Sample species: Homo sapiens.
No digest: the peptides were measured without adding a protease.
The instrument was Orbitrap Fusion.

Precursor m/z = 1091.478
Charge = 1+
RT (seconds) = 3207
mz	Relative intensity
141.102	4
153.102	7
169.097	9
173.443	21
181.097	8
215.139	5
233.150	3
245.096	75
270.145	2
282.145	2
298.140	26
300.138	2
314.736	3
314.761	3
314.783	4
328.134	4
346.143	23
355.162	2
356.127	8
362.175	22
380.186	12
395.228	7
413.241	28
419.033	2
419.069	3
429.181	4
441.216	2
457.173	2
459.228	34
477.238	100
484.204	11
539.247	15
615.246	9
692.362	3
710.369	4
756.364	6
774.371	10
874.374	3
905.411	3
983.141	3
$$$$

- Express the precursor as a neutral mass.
  Result 1090.471 Da; calc: (m/z − 1.00728) × 1.

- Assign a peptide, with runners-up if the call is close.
  GEMPAEPM[Oxidation]TI
Match confidence: 0.99

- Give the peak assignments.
  y2 = 233.150, y3 = 380.186, y4 = 477.238, y7 = 774.371, y8 = 905.411, b6 = 615.246, y2-H2O = 215.139, y3-H2O = 362.175, y4-CH4SO = 413.241, y4-H2O = 459.228, y7-CH4SO = 710.369, y7-H2O = 756.364, internal PAE = 298.140, internal MPA = 300.138, internal PM[Oxidation]T-H2O = 328.134, internal PM[Oxidation]T = 346.143, internal EMPA = 429.181